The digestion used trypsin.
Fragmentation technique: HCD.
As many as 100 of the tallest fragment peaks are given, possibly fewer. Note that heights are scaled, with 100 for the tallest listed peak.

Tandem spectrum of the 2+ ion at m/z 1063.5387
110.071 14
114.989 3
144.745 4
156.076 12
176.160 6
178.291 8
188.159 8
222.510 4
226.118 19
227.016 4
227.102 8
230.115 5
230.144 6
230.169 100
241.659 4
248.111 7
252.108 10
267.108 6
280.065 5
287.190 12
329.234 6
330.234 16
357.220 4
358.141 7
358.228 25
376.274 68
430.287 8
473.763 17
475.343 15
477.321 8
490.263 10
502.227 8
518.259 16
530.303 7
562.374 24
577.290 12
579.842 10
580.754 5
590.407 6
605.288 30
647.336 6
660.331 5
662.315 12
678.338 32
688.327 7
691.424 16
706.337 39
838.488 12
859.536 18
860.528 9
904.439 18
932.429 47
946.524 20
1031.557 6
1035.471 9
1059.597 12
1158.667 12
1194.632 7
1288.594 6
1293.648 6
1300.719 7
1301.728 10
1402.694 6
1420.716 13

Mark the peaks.
y1 376.274
y2 475.343
y3 562.374
y4 691.424
y5 838.488
y8 1194.632
y10 1420.716
b1 287.190
b2 358.228
b3 518.259
b4 605.288
b5 706.337
b7 932.429
b10 1288.594
b5-H2O 688.327
a2 330.234
a3 490.263
a5 678.338
a7 904.439
internal-PQ 226.118
internal-PE 227.102
internal-PEM 358.141
internal-PQFE 502.227
tag ion 230.169

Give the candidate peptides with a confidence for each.
1) [+229.1629]-GAC[+57.0215]STPEMPQFESVK[+229.1629] 0.99

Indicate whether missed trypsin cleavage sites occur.
No site was missed.